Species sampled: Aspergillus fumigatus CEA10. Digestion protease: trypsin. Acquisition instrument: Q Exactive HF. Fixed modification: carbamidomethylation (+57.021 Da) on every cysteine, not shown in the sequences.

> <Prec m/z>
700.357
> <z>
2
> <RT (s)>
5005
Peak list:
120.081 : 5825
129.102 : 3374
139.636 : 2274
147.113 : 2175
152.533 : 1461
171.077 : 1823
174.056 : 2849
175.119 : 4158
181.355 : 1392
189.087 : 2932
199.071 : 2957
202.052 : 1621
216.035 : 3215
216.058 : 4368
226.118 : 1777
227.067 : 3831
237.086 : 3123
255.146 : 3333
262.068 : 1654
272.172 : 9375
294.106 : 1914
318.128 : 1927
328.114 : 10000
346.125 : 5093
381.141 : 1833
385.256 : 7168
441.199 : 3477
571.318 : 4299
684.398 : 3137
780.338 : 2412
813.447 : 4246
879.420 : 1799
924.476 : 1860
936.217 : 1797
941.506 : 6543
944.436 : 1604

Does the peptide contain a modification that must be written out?
Yep: acetylation on the N-terminus.

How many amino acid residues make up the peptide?
The peptide has 12 residues.

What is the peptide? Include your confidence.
{"(+42.01)-SDTIQELADIPR": 0.99}

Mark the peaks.
175.12 (y1) | 227.07 (b2-H2O) | 255.15 (y2-NH3) | 272.17 (y2) | 318.13 (a3) | 328.11 (b3-H2O) | 346.13 (b3) | 385.26 (y3) | 441.20 (b4-H2O) | 571.32 (y5) | 684.40 (y6) | 813.45 (y7) | 924.48 (y8-NH3) | 941.51 (y8)